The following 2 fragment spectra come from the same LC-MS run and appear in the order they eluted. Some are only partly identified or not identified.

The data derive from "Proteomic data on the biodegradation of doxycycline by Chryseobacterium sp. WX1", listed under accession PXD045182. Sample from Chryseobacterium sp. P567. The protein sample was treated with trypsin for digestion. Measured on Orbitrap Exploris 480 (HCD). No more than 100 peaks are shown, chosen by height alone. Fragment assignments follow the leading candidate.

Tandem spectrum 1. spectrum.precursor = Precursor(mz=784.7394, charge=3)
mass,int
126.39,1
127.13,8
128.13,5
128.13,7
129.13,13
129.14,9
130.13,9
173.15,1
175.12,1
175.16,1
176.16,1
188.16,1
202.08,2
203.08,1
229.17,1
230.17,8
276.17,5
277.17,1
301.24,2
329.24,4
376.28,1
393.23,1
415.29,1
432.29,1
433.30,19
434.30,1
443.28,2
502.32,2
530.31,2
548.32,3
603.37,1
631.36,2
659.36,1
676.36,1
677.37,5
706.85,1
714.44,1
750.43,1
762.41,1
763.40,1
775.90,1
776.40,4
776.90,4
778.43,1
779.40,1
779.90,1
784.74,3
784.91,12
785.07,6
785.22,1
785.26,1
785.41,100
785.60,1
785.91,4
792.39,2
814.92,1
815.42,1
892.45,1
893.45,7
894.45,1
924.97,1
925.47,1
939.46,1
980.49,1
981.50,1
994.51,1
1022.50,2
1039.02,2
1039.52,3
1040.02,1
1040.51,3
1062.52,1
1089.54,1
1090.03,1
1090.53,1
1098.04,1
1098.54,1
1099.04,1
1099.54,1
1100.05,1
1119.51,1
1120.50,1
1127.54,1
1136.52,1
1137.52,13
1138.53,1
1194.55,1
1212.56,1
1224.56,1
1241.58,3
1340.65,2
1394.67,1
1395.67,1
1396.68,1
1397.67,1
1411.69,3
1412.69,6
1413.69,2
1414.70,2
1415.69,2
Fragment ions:
* 175.12 = y1 +R
* 276.17 = y2 +T
* 980.49 = y16 2+
* 393.23 = b1 +[TMT6plex]-Y
* 814.92 = b11 2+
* 924.97 = b13 2+ +YG
* 981.50 = b14 2+ +I
* 1039.02 = b15 2+ +D
* 1089.54 = b16 2+ +T
* 784.74 = prec 3+
* 230.17 = intact tag
* 127.13 = reporter
* 128.13 = reporter
* 128.13 = reporter
* 129.13 = reporter
* 129.14 = reporter
* 130.13 = reporter
* 277.17 = y2 iso1
* 785.07 = prec 3+ iso1
* 815.42 = b11 2+ iso1
* 925.47 = b13 2+ iso1
* 1039.52 = b15 2+ iso1
* 1040.02 = b15 2+ iso2
Proposed sequence: [TMT6plex]-YSGQNNSK[TMT6plex]GYAYGIDTR
Reliability: likely, 75%

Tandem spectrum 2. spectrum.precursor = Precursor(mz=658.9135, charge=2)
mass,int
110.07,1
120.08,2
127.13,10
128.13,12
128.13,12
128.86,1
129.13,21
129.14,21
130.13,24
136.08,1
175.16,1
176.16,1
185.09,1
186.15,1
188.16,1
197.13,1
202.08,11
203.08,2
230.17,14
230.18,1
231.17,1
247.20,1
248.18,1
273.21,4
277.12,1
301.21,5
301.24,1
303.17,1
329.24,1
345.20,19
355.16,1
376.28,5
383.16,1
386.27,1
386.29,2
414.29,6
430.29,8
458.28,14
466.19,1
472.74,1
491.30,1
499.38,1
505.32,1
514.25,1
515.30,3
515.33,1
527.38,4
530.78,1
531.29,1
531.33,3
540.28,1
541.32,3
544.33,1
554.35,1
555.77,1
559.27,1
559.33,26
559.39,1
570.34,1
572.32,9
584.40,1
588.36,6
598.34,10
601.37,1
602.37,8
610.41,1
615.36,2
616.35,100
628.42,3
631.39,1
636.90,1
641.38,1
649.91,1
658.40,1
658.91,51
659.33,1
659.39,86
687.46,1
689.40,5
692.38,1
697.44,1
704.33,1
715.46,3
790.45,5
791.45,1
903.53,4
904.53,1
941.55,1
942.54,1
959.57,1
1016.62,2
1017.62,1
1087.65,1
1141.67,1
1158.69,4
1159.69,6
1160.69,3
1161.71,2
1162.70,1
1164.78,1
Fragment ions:
* 376.28 = y1 +K[TMT6plex]
* 505.32 = y2 +E
* 602.37 = y3 +P
* 689.40 = y4 +S
* 790.45 = y5 +T
* 903.53 = y6 +L
* 1016.62 = y7 +I
* 301.21 = b1 +[TMT6plex]-A
* 414.29 = b2 +I
* 527.38 = b3 +L
* 628.42 = b4 +T
* 715.46 = b5 +S
* 941.55 = b7 +PE
* 610.41 = b4-H2O
* 697.44 = b5-H2O
* 273.21 = a1
* 386.29 = a2
* 499.38 = a3
* 687.46 = a5
* 649.91 = prec-H2O 2+
* 658.91 = prec 2+
* 230.17 = intact tag
* 127.13 = reporter
* 128.13 = reporter
* 128.13 = reporter
* 129.13 = reporter
* 129.14 = reporter
* 130.13 = reporter
* 231.17 = intact tag iso1
* 791.45 = y5 iso1
* 904.53 = y6 iso1
* 1017.62 = y7 iso1
Proposed sequence: [TMT6plex]-AILTSPEK[TMT6plex]
Reliability: very likely, 95%
Mods: a TMT 6/10/11-plex tag on the N-terminus and a TMT 6/10/11-plex tag on K8 | Calculated mass: 1315.8117 Da | Order not fixed by the main ion series: none